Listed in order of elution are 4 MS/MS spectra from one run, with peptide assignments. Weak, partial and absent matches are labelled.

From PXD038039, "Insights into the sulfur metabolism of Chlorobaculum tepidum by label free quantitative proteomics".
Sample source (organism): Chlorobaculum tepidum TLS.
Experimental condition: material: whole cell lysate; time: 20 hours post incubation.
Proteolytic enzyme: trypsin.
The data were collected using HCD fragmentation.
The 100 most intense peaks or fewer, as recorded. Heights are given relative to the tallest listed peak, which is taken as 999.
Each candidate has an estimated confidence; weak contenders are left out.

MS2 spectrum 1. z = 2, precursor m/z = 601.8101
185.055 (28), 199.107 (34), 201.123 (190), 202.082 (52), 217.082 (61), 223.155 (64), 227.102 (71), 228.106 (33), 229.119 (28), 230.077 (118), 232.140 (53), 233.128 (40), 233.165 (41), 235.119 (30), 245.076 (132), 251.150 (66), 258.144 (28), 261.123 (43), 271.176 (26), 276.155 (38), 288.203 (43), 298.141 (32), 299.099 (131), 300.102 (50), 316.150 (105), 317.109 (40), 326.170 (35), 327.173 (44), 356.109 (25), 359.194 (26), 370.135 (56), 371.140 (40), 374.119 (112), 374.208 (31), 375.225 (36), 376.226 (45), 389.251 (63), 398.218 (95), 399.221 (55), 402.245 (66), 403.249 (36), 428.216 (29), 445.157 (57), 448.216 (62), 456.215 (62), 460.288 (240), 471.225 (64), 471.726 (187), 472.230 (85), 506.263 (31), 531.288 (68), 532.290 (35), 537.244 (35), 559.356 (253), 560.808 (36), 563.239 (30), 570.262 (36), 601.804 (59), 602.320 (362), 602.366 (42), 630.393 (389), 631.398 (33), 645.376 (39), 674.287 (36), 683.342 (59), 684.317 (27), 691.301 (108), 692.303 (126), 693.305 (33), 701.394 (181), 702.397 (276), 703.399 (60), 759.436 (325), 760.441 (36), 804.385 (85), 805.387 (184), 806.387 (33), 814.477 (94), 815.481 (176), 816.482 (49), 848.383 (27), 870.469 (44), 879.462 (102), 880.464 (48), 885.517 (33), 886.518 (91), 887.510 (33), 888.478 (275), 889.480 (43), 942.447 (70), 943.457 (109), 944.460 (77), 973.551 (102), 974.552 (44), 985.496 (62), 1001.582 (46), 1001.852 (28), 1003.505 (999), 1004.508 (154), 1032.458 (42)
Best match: NDSALGLEGAVR with an M+1 precursor 75% or none of these 25%
Ion assignments: a2 (202.082), b2 (230.077), b3-H2O (299.099), b3-H2O 13C (300.102), b3 (317.109), b4-H2O (370.135), y4 (402.245), y4 13C (403.249), y5 (531.288), y5 13C (532.290), y7 (701.394), y7 13C (702.397), y7 13C2 (703.399), y8 (814.477), y8 13C (815.481), y8 13C2 (816.482), y9 (885.517), y9 13C (886.518)

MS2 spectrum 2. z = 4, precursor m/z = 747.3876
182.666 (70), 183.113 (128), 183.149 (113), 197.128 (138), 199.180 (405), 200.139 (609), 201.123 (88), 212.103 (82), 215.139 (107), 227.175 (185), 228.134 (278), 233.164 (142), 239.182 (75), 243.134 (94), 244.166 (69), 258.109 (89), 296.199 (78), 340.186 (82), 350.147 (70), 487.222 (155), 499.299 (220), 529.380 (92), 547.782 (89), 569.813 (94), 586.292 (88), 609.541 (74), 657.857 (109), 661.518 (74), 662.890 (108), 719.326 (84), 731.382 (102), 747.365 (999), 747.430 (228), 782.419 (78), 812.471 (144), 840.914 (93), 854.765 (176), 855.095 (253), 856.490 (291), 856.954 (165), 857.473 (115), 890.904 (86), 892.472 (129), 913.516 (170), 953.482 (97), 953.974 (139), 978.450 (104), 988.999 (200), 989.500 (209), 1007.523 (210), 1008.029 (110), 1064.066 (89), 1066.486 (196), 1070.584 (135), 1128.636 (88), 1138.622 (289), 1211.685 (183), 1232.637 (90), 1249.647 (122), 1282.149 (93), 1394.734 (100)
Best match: NIPVPIEM[Oxidation]VAVEDTFGESGKPDDLLRK with an M+1 precursor 85% or none of these 15%
Ion assignments: a2 (200.139), b2 (228.134), PIE internal (340.186), PIEM[Oxidation] internal (487.222), y4 (529.380), PIEM[Oxidation]V internal (586.292), y12^2 (657.857), y13^2 (731.382), y23^3 (854.765), y23^3 13C (855.095), y7 (856.490), y17^2 (953.482), y18^2 (988.999), y18^2 13C (989.500), y10 (1128.636)

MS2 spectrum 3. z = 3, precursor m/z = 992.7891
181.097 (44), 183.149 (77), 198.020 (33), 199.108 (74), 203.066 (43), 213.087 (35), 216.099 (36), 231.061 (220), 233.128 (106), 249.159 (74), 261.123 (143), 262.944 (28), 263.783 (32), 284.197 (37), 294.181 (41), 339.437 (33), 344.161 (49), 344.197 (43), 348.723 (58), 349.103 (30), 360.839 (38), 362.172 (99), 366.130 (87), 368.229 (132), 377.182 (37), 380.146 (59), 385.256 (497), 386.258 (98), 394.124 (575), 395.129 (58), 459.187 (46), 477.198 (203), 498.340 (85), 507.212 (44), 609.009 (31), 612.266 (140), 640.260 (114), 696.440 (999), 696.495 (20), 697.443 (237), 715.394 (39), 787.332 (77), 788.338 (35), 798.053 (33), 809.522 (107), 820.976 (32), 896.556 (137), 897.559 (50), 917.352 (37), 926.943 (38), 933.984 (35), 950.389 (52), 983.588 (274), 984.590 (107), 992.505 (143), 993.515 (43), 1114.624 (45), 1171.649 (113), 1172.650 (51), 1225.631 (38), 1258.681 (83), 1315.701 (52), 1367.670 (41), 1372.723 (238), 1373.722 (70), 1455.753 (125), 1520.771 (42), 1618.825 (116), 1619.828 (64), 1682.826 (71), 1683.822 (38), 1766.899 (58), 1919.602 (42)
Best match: DDYIPYTDYFYM[Oxidation]GGSGMSSLPTIPLR with an M+1 precursor 99%
Ion assignments: PT-H2O internal (181.097), PT internal (199.108), a2 (203.066), b2 (231.061), PY-CO internal (233.128), PY internal (261.123), PYT-H2O internal (344.161), y6^2 (348.723), PYT internal (362.172), a3 (366.130), y3-NH3 (368.229), YTD internal (380.146), y3 (385.256), y3 13C (386.258), b3 (394.124), b3 13C (395.129), PYTD internal (477.198), y4 (498.340), b4 (507.212), PYTDY internal (640.260), y6 (696.440), y6 13C (697.443), PYTDYF internal (787.332), PYTDYF internal 13C (788.338), y7 (809.522), y8 (896.556), y8 13C (897.559), y9 (983.588), y9 13C (984.590), y10 (1114.624), y11 (1171.649), y11 13C (1172.650), y12 (1258.681), y13 (1315.701), y14 (1372.723), y14 13C (1373.722), y15-CH4SO (1455.753), y16-CH4SO (1618.825), y16-CH4SO 13C (1619.828), y16 (1682.826), y16 13C (1683.822)

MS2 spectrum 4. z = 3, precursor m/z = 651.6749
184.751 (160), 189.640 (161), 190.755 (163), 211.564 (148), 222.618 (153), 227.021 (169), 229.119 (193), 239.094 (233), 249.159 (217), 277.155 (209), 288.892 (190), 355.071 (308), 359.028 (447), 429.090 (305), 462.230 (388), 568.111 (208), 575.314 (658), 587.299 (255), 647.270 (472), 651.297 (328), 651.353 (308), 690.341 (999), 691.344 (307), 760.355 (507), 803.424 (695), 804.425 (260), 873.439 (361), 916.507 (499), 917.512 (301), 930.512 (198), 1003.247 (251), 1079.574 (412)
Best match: M[Oxidation]AEADLILYLLDLGTER with an M+1 precursor 99%
Ion assignments: DL internal (229.119), LY-CO internal (249.159), LY internal (277.155), y4 (462.230), y5 (575.314), b6 (647.270), y6 (690.341), y6 13C (691.344), b7 (760.355), y7 (803.424), y7 13C (804.425), b8 (873.439), y8 (916.507), y8 13C (917.512), y9 (1079.574)